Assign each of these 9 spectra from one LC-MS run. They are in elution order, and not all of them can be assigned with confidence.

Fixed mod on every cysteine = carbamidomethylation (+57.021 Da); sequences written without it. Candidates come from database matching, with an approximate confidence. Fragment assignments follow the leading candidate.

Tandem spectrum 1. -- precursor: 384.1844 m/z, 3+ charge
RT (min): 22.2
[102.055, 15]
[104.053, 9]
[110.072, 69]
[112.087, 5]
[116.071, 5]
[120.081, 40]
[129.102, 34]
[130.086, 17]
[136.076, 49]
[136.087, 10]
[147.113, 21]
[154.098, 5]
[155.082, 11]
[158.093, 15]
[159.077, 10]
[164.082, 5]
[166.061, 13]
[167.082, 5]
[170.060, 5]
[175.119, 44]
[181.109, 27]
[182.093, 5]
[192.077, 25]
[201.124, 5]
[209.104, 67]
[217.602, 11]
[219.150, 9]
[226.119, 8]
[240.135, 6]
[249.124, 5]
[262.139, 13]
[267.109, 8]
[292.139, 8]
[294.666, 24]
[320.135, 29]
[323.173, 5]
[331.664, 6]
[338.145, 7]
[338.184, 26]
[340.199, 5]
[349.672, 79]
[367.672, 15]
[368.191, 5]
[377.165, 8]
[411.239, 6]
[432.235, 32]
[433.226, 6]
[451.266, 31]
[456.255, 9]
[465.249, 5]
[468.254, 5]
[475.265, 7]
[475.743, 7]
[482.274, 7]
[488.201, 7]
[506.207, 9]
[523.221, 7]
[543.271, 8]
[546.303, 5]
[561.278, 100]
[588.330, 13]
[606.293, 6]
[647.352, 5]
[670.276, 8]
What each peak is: Imm-E at 102.055, y1-H2O at 129.102, y1-NH3 at 130.086, Imm-Y at 136.076, y1 at 147.113, b2-NH3 at 226.119, y2 at 262.139, b6++ at 323.173, b3 at 340.199, y3 at 377.165, b4 at 411.239, b5-NH3 at 465.249, b5 at 482.274, y4-H2O at 488.201, y4 at 506.207
Putative peptide: KNPAAYEN(deam)DK [0.90]
Backbone bonds with an ion: 7 of 9 | Species: Homo sapiens

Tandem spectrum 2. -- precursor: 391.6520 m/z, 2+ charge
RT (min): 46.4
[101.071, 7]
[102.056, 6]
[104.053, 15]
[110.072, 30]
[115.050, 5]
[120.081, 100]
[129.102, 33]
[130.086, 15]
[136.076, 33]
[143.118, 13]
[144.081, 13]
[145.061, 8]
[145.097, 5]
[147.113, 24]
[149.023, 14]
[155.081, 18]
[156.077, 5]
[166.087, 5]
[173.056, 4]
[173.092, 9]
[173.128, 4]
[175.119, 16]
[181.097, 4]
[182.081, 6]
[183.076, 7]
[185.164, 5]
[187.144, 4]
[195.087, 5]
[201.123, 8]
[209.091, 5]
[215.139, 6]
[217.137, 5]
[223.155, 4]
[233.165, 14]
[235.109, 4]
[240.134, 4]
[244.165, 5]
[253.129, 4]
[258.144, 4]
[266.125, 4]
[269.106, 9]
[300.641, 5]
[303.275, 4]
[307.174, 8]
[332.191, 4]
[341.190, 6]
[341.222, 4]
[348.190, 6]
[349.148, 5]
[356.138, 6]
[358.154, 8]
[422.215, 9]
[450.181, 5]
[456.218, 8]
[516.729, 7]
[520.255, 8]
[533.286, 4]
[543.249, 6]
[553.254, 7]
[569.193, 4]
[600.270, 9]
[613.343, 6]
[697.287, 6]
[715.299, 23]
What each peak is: -
Putative peptide: unidentified

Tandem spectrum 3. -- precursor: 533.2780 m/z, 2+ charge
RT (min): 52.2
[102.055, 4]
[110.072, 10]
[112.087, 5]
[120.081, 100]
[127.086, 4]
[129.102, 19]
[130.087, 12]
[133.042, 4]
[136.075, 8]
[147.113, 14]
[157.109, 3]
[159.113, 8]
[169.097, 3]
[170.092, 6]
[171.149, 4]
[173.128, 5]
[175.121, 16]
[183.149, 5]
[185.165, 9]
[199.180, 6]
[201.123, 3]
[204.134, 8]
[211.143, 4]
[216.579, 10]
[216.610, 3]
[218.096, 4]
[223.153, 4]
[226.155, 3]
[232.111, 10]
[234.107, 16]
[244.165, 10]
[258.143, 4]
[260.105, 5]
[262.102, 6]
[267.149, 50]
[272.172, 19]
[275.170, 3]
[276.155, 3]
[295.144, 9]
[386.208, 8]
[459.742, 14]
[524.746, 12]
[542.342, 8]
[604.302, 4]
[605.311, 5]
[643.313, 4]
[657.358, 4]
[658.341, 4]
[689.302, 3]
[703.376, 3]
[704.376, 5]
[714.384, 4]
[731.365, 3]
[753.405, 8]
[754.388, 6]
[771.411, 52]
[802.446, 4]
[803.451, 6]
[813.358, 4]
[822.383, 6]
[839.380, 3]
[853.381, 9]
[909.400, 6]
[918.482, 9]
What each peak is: Imm-F at 120.081, y1-H2O at 129.102, y1-NH3 at 130.087, y1 at 147.113, internal AP at 169.097, y2-H2O at 226.155, y2 at 244.165, a2 at 267.149, b2 at 295.144, y8++ at 386.208, y9++ at 459.742, y5 at 542.342, y7 at 714.384, y8-H2O at 753.405, y8-NH3 at 754.388, y8 at 771.411, b8 at 822.383, y9 at 918.482
Putative peptide: FFGGDR(me)GAPK [0.85]
Backbone bonds with an ion: 6 of 9 | Species: Homo sapiens

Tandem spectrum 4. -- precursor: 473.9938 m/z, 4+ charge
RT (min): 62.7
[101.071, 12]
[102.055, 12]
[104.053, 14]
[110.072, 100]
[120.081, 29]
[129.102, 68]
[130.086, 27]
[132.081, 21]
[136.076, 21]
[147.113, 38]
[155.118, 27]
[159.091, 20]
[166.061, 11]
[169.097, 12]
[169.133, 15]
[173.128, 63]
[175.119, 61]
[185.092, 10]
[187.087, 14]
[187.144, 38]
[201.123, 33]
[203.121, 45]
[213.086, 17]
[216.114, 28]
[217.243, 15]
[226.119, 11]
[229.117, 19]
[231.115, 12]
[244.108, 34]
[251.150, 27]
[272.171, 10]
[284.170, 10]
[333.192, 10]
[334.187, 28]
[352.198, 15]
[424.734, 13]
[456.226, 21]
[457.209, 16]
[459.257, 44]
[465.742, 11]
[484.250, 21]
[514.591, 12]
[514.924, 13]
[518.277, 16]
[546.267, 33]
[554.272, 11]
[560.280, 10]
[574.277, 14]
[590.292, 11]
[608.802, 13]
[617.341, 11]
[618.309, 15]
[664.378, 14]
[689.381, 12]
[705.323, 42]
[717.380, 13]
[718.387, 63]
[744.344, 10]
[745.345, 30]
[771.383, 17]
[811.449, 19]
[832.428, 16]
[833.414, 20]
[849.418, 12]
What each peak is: Imm-Q at 101.071, Imm-E at 102.055, Imm-H at 110.072, y1-H2O at 129.102, y1-NH3 at 130.086, y1 at 147.113, Imm-W at 159.091, a2 at 187.144, y2 at 333.192, b3-H2O at 334.187, b3 at 352.198, y13+++ at 514.591, y13+++ isotope at 514.924, b5-H2O at 546.267, y14+++ at 560.280, y4 at 590.292, y10++ at 608.802, y5 at 718.387, y13++ at 771.383, y6 at 833.414
Putative peptide: TLHPDLGTD(-h2o)KDKEQWK [0.45] / TLHPDLGT(-h2o)DKDKEQWK [0.30] / TLHPD(-h2o)LGTDKDKEQWK [0.15]
These differ only in where the modification sits.
Species: Homo sapiens

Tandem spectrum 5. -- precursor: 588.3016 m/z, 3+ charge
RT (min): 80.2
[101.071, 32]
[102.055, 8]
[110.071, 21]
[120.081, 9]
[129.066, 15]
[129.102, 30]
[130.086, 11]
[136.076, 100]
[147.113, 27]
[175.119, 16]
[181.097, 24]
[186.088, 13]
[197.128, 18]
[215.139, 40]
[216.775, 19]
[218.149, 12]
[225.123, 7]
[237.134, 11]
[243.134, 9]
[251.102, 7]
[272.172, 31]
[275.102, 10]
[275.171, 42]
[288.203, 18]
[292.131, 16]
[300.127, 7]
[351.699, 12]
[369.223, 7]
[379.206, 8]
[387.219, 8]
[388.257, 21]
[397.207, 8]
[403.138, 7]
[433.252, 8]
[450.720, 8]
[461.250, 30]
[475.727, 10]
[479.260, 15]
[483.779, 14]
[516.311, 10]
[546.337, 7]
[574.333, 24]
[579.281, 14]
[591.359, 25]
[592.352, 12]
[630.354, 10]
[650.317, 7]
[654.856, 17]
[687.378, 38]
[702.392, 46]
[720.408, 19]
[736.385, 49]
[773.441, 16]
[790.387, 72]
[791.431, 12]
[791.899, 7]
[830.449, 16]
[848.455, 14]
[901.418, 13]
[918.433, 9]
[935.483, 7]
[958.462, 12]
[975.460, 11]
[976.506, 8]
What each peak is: Imm-Q at 101.071, Imm-Y at 136.076, y1 at 175.119, y2 at 272.172, b2-NH3 at 275.102, b2 at 292.131, y3 at 369.223, y9++ at 483.779, y13++ at 654.856, y14++ at 736.385, y15-NH3++ at 791.899
Putative peptide: YQYGGLN(deam)SGRPVTPPR [0.80]

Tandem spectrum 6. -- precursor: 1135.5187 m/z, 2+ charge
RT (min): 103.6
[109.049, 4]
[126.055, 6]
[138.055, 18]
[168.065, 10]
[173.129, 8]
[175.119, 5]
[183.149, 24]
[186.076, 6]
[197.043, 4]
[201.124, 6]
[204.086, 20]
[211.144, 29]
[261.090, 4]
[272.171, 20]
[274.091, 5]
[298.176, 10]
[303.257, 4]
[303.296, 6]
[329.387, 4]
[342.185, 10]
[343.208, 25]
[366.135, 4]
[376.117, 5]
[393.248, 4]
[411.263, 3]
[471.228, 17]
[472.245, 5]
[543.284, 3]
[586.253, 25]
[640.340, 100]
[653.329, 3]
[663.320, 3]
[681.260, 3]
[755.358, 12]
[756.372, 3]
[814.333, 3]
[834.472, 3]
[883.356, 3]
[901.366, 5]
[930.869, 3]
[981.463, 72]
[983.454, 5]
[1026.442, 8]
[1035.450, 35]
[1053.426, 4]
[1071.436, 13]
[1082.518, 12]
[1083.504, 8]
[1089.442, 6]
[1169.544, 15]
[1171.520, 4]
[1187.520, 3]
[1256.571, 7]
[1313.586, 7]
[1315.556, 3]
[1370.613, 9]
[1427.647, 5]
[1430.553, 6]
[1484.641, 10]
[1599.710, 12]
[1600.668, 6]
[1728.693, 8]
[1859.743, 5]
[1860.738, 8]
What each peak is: a2 at 173.129, y1 at 175.119, internal IP-CO at 183.149, b2 at 201.124, internal IP at 211.144, internal ME at 261.090, y2 at 272.171, b3 at 298.176, internal PIM at 342.185, y3 at 343.208, internal MED at 376.117, b4-H2O at 393.248, b4 at 411.263, internal PIME at 471.228, y4 at 472.245, y5 at 543.284, internal PIMED at 586.253, y6 at 640.340, b6-H2O at 653.329, y7 at 755.358, y9 at 981.463, y21-H2O++ at 1026.442, y21++ at 1035.450, y10 at 1082.518, y22-NH3++ at 1083.504, y11 at 1169.544, y12 at 1256.571, y13 at 1313.586, y14 at 1370.613, y15 at 1427.647, y16 at 1484.641, y17 at 1599.710, y19 at 1859.743, y19 isotope at 1860.738
Putative peptide: SIPIMEDGGGGSSTPEDPAEAPR [0.99]
Backbone bonds with an ion: 19 of 22 | Species: Homo sapiens

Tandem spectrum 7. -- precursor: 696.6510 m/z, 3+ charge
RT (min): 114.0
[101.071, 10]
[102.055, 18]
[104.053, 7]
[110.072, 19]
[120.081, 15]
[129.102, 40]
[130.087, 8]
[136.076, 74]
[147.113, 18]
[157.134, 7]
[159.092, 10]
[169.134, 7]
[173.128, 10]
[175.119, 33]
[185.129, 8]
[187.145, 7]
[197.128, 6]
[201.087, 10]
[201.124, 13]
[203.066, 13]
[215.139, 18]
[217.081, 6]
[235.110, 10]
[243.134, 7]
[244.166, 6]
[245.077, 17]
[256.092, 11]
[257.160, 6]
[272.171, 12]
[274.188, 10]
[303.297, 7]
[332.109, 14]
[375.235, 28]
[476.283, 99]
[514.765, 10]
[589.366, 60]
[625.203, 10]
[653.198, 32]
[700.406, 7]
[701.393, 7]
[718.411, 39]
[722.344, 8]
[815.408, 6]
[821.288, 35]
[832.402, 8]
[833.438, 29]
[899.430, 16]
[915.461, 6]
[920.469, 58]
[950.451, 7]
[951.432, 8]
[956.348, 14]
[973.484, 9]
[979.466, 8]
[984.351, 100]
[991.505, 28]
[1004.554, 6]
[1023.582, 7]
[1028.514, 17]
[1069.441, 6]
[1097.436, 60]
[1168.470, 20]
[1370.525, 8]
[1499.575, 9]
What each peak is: Imm-E at 102.055, Imm-H at 110.072, Imm-Y at 136.076, internal LA-CO at 157.134, internal TV-CO at 173.128, y1 at 175.119, internal LA at 185.129, internal IT-CO at 187.145, internal IT-H2O at 197.128, internal TV at 201.124, internal SD at 203.066, internal IT at 215.139, internal DE-CO at 217.081, internal EI at 243.134, internal DE at 245.077, y2-NH3 at 257.160, y2 at 274.188, internal SDE at 332.109, y3 at 375.235, y4 at 476.283, y5 at 589.366, a5 at 625.203, b5 at 653.198, y6 at 718.411, b7 at 821.288, y7 at 833.438, y8 at 920.469, b8 at 984.351, y9 at 991.505, a9 at 1069.441, b9 at 1097.436, b10 at 1168.470, b12 at 1370.525, b13 at 1499.575
Putative peptide: CN(-nh3)EEHPAYLASDEITTVR [0.70]

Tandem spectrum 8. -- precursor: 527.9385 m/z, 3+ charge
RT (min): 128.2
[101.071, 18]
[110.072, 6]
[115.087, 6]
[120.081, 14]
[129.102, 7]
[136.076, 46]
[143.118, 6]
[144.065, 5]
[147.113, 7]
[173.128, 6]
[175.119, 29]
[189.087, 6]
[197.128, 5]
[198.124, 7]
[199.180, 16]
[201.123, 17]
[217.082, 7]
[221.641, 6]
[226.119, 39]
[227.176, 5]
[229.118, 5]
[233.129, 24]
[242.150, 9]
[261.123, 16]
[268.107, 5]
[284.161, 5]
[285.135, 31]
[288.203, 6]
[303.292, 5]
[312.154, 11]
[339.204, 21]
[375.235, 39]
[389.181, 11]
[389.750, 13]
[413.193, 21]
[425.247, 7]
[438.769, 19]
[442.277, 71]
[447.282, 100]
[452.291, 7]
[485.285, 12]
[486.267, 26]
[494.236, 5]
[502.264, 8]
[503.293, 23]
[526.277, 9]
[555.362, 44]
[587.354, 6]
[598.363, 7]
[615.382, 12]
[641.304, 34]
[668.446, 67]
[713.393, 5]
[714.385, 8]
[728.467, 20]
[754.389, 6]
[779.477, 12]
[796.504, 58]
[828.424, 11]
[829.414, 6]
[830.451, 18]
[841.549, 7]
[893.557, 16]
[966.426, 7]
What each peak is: Imm-Q at 101.071, Imm-H at 110.072, Imm-F at 120.081, y1 at 175.119, b2 at 285.135, y2 at 288.203, b5-H2O++ at 312.154, y3 at 375.235, b3 at 413.193, y4-H2O at 485.285, y4-NH3 at 486.267, internal HQLD at 494.236, y4 at 503.293, b4 at 526.277, y5-H2O at 598.363, b5 at 641.304, y6 at 713.393, b6 at 754.389, y7 at 828.424, b8 at 966.426
Putative peptide: FHQLDIDD(-h2o)LQSIR [0.70] / FHQLDID(-h2o)DLQSIR [0.15]
These differ only in where the modification sits.

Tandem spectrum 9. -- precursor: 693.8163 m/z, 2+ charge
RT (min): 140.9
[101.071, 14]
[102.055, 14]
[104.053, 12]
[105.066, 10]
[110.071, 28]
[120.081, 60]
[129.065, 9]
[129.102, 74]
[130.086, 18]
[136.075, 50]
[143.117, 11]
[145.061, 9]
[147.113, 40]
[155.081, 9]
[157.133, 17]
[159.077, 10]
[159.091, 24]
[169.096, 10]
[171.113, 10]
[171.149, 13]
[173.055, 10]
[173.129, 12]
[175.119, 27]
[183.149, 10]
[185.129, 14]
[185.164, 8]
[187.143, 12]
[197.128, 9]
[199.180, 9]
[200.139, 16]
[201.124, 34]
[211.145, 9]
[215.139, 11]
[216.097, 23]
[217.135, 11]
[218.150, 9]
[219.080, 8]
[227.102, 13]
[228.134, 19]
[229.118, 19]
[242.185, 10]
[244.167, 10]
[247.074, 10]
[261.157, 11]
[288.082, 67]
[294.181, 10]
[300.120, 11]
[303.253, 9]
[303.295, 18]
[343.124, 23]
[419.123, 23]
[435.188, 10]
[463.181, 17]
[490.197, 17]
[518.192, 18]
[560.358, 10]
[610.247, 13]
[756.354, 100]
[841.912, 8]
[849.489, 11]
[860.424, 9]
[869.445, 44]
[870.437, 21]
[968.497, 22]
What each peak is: Imm-M at 104.053, Imm-F at 120.081, y1-H2O at 129.102, y1-NH3 at 130.086, Imm-Y at 136.075, a2 at 145.061, y1 at 147.113, b2 at 173.055, b3 at 288.082, y2 at 294.181, internal PSD at 300.120, b4 at 419.123, internal PSDY at 463.181, a5 at 490.197, b5 at 518.192, internal PSDYF at 610.247, y6 at 756.354, y7 at 869.445
Putative peptide: N(deam)GDMVIPSDYFK [0.98]
Backbone bonds with an ion: 7 of 11 | Species: Homo sapiens

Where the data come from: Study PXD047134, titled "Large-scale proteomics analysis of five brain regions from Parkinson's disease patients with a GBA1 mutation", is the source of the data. The sample material stems from Homo sapiens. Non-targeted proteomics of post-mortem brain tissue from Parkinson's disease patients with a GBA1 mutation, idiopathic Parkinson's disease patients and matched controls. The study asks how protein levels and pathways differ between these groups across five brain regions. Conditions of this sample: material: brain tissue; clinical group: control. The proteins underwent trypsin digestion. The peptide ions were fragmented by HCD; the mass spectrometer was Q Exactive HF.